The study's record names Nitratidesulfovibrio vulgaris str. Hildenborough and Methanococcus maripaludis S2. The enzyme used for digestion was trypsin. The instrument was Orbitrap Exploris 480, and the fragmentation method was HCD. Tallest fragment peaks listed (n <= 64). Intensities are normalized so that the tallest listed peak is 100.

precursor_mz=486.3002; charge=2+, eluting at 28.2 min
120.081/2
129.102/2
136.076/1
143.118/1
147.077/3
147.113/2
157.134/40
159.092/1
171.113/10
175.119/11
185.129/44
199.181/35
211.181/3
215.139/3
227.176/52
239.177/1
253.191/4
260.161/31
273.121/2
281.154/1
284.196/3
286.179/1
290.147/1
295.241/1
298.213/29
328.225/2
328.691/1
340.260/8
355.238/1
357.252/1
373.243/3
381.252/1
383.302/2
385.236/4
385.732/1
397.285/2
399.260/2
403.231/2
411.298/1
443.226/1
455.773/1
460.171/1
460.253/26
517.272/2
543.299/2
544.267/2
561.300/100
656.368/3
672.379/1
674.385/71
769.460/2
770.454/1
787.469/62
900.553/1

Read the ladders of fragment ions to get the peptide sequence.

For the precursor at m/z 486.3002 in charge state 2+, the neutral mass is 970.586 Da.

Starting from water plus a proton (19.018), the y series reads from the C-terminus:
y1 175.119: +156.101 = R
y2 290.147: +115.028 = D
y3 403.231: +113.084 = L/I
y4 460.253: +57.022 = G
y5 561.300: +101.047 = T
y6 674.385: +113.085 = L/I
y7 787.469: +113.084 = L/I
y8 900.553: +113.084 = L/I
Last y ion to MH+: 71.04 = A

From the N-terminus, the b series, with one proton (1.007) as its origin:
b2 185.129: +184.122 = a gap, perhaps A + L/I
b3 298.213: +113.084 = L/I
b4 411.298: +113.085 = L/I

The matching sequence is ALLITGIDR, which has a calculated mass of 970.581 Da. The steps do not tell L from I, so the letters chosen there are not shown by the ladders.

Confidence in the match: near certain
Fragment annotation: 561.300 y5, 674.385 y6, 787.469 y7, 227.176 int LL, 185.129 b2, 157.134 a2, 199.181 int LL-CO, 298.213 b3, 460.253 y4, 175.119 y1, 171.113 int GI, 340.260 int LLI, 385.236 y7-H2O++, 215.139 int IT, 656.368 y6-H2O, 273.121 y2-NH3, 403.231 y3, 383.302 a4, 769.460 y7-H2O, 328.225 int LIT, 143.118 int GI-CO, 443.226 y4-NH3, 900.553 y8, 328.691 y6-H2O++, 290.147 y2, 411.298 b4, 281.154 y5++